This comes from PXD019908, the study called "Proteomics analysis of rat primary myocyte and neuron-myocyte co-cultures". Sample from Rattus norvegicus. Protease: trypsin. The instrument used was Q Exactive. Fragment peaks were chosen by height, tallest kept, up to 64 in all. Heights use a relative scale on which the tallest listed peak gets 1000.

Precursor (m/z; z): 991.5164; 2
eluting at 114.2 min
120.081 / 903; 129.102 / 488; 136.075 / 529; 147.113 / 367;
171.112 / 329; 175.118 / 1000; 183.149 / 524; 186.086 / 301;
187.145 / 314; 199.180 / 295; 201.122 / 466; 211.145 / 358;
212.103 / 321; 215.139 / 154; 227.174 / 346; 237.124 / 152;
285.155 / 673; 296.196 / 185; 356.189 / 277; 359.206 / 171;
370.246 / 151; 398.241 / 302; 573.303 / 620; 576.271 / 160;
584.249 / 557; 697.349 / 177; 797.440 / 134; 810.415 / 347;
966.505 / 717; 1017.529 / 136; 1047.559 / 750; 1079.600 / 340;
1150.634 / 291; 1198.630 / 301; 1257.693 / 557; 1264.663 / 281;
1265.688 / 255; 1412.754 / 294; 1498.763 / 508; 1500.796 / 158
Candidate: VANAQSFNAIGVLIYMDR, 0.90
PTMs: none | Elemental formula: C88H140N24O26S | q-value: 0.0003 | Precursor neutral mass: 1981.018 Da | Order taken from the database: V1-A2, S6-F7, G11-V12, Y15-D17
Explained peaks:
175.12	y1
584.25	y4
810.42	y6
966.51	y8
1079.60	y9
1150.63	y10
1264.66	y11
1498.76	y13
171.11	b2
285.16	b3
356.19	b4
186.09	AN internal
199.18	LI-CO internal
227.17	LI internal
120.08	immonium F
136.08	immonium Y